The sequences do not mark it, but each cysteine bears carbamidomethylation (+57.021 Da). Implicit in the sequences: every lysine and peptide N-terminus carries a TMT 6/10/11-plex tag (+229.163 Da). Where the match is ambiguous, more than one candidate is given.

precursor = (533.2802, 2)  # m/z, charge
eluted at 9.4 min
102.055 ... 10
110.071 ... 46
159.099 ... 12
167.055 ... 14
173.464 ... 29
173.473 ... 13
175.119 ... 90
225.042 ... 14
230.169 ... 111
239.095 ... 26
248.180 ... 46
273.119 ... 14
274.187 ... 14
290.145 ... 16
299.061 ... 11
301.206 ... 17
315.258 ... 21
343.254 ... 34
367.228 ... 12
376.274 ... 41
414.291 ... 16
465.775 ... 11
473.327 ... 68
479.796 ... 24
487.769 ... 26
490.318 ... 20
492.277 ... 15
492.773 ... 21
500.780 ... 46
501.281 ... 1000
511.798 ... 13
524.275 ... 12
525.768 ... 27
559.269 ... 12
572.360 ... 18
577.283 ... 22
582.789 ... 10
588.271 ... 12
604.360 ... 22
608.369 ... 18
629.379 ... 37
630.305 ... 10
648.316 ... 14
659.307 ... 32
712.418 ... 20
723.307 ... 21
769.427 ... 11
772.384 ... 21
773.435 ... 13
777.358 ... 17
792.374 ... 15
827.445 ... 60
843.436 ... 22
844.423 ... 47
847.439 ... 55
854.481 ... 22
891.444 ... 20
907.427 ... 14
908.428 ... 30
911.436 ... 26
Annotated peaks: 175.119 -> y1, 290.145 -> y2, 723.307 -> y7, 343.254 -> b1, 414.291 -> b2, 572.360 -> b4, 629.379 -> b5, 891.444 -> b7, 273.119 -> y2-NH3, 239.095 -> y4-NH3++, 588.271 -> y6-CH4SO, 659.307 -> y7-CH4SO, 712.418 -> b6-CH4SO, 827.445 -> b7-CH4SO, 315.258 -> a1, 473.327 -> a3, 501.281 -> precursor-CH4SO++, 524.275 -> precursor-H2O++, 230.169 -> tag ion
Putative peptide: LASAGM[+15.9949]DR
How sure: very strong
Modifications: oxidation on M6
Monoisotopic mass: 1064.5487 Da
Intensity explained: 65%
Bonds covered: 6 of 7
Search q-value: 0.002
From protein: Ribosome biogenesis protein YTM1 (YTM1, G0SFB5)
Protein positions: 191-198
Residues the ladder does not order: S3-A4

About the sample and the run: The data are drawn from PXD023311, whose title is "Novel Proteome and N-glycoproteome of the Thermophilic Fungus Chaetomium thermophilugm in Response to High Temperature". Organism(s): Thermochaetoides thermophila. The digestion used trypsin. Instrument used: Q Exactive Plus. Fragmentation used: HCD.